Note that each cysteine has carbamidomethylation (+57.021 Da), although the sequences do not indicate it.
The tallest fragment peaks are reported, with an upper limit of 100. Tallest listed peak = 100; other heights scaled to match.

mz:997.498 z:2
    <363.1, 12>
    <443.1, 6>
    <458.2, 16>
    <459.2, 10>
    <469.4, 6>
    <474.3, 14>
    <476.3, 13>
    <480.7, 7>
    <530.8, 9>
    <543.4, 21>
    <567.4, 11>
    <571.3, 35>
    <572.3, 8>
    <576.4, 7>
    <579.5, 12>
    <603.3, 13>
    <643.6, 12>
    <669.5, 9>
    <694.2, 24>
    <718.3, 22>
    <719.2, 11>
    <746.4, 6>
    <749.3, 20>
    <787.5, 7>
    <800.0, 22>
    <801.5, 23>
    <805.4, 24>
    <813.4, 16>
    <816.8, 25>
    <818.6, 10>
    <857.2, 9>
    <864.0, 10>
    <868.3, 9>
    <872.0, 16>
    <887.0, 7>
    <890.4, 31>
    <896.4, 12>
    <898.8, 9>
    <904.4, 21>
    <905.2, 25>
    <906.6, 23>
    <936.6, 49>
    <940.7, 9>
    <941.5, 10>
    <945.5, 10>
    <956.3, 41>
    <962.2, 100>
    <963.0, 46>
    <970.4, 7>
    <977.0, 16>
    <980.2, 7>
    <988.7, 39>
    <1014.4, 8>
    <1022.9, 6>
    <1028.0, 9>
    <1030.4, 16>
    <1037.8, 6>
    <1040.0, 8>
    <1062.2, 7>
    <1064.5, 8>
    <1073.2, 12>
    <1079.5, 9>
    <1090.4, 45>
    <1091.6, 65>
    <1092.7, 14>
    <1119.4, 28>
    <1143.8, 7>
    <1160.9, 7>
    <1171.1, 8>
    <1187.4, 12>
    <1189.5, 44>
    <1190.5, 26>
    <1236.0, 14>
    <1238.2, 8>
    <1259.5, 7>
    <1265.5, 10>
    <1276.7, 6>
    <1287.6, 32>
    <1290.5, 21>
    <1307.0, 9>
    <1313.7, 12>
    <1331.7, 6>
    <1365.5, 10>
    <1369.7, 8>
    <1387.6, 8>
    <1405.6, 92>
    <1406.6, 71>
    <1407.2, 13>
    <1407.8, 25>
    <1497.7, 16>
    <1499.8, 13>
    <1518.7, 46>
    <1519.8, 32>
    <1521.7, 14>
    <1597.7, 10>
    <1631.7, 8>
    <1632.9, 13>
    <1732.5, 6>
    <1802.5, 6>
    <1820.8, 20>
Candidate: GGTFLLN(deam)TVWSVDELGER (very strong, 99%)
Theoretical neutral mass: 1992.9793 Da
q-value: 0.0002
Protein's organism: Eubacterium limosum
Observed mass: 1992.981 Da
Order not fixed by the main ion series: W10-V12, L15-R18
Peak identities:
  1405.6 y12
  1406.6 y12 13C
  1518.7 y13
  1090.4 y9
  1189.5 y10
  988.7 precursor-H2O++
  571.3 b6-H2O
  1519.8 y13 13C
  890.4 y15++
  1190.5 y10 13C
  805.4 b8
  718.3 y6
  904.4 y8 or b9
  1290.5 y11
  458.2 b5-H2O
  474.3 y4
  603.3 y5
  476.3 b5
  363.1 b4
  719.2 y6 13C
  940.7 y16++
  1387.6 y12-H2O
  572.3 b6-H2O 13C
  1631.7 y14
  1259.5 b12-NH3
  787.5 b8-H2O
  1276.7 b12

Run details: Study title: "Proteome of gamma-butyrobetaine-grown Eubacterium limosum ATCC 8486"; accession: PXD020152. This one is from Eubacterium limosum. Sample conditions: strain: ATCC 8486; genome: CP019962.1; material: cells; treatment: gamma-butyrobetaine as growth substrate; dose: 50 mM; medium: defined anaerobic low salt medium. Digestion: trypsin. The data come from Orbitrap Fusion. MS2 resolution: low (0.5 m/z tolerance).